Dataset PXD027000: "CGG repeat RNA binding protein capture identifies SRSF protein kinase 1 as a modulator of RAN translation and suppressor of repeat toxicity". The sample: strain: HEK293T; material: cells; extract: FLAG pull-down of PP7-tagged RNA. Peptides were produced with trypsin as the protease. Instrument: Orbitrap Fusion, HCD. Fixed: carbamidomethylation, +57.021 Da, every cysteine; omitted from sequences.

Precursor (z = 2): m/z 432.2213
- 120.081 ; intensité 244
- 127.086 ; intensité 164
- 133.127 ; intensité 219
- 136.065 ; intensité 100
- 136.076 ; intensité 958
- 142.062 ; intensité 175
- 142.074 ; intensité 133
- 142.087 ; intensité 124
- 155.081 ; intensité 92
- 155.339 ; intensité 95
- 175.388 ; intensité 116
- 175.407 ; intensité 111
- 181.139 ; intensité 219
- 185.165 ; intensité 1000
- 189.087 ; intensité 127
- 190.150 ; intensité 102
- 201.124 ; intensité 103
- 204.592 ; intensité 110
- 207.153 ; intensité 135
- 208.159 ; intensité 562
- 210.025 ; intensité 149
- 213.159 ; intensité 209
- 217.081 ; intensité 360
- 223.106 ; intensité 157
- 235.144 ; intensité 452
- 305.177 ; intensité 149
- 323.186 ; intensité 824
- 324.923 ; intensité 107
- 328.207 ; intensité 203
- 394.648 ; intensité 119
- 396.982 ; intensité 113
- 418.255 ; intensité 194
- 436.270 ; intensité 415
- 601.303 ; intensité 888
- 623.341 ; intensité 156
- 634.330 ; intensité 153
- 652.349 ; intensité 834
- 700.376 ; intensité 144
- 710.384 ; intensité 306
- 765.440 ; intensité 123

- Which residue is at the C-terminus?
  Arginine, written R.

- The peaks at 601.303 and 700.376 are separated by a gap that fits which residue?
  The residue matching the gap of 99.073 is valine (V), residue mass 99.068.

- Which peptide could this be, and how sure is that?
  YVSGEFR(+6.02)
Match confidence: 0.98

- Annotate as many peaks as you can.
  136.076 (imm Y); 601.303 (y5); 235.144 (a2); 120.081 (imm F); 181.139 (y1); 328.207 (y2); 700.376 (y6)

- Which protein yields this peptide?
  Serine/threonine-protein kinase RIO1 (RIOK1, Q9BRS2), residues 223 to 229.